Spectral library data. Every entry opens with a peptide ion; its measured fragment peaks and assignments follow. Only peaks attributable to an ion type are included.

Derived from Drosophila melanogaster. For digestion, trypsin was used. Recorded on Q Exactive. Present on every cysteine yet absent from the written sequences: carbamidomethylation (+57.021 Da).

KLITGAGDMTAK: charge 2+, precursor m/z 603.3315
84.081	639	imm. K-NH3
86.097	269	imm. L/I
101.108	83	a1
129.102	999	y1-H2O
130.086	77	y1-NH3
147.113	219	y1
159.078	18	internal TG
187.144	98	internal IT-CO
200.139	18	y2-H2O
214.191	21	a2
215.139	68	internal IT
218.150	70	y2
224.175	30	b2-H2O
225.160	52	b2-NH3
242.186	132	b2
319.196	70	y3
337.260	87	b3-H2O
338.244	21	b3-NH3
355.270	98	b3
450.238	138	y4
456.321	35	b4
622.285	34	y6
693.324	33	y7
750.347	214	y8
756.418	62	b8
833.388	25	y9-H2O
851.393	470	y9
946.464	21	y10-H2O
964.476	416	y10
1077.559	181	y11
Assignment confidence: 0.99

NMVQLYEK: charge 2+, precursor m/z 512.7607
72.081	860	imm. V
84.045	218	imm. E-H2O
84.081	818	imm. K-NH3
86.097	935	imm. L/I
87.056	77	a1
101.071	173	imm. Q
102.055	278	imm. E
104.053	200	imm. M
129.102	999	y1-H2O
130.087	236	y1-NH3
136.076	269	imm. Y
147.113	380	y1
218.097	256	a2
246.091	186	b2
341.218	70	internal VQL
439.218	62	y3
552.303	74	y4
680.371	60	y5
779.429	202	y6
Assignment confidence: 0.98

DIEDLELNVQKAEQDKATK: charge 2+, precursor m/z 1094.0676
201.123	420	a2
229.118	355	b2
248.160	62	y2
319.197	290	y3
358.160	352	b3
447.292	377	y4
473.187	702	b4
558.275	143	a5
562.323	134	y5
586.273	378	b5
690.383	217	y6
715.314	473	b6
736.908	71	y13^2+
801.419	120	y14^2+
819.421	208	y7
828.403	230	b7
857.971	251	y15^2+
890.454	422	y8
915.485	146	y16^2+
942.446	122	b8
961.983	122	b17-NH3^2+
970.481	112	b17^2+
970.986	295	y17-H2O^2+
980.005	216	y17^2+
1018.553	312	y9
1036.539	65	y18^2+
1041.513	332	b9
1085.050	381	parent-H2O^2+
1085.554	999	parent-NH3^2+
1129.588	197	y10-NH3
1146.615	436	y10
1245.679	236	y11
1342.690	121	y12-NH3
1359.721	575	y12
1368.706	58	b12
1455.771	117	y13-NH3
1472.802	433	y13
1497.748	169	b13
1601.861	330	y14
1740.834	238	b15
1829.969	60	y16
1868.902	112	b16
Assignment confidence: 0.90

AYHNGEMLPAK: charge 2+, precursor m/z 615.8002
86.097	230	imm. L/I
104.053	31	imm. M
110.071	699	imm. H
129.102	559	y1-H2O
130.086	199	y1-NH3
136.075	148	imm. Y
141.103	80	internal PA-CO
147.113	559	y1
169.097	152	internal PA
207.112	184	a2
218.150	182	y2
252.110	92	internal HN
297.193	41	y3-H2O
315.202	999	y3
354.154	132	b3-H2O
372.166	320	b3
428.288	72	y4
458.216	25	a4
486.207	94	b4
490.238	80	y9-NH3^2+
498.750	619	y9^2+
559.327	25	y5
580.283	89	y10^2+
672.268	121	b6
745.389	157	y7
803.314	259	b7
842.406	29	y8-NH3
859.436	324	y8
888.406	70	a8
916.400	306	b8
996.493	104	y9
Assignment confidence: 0.99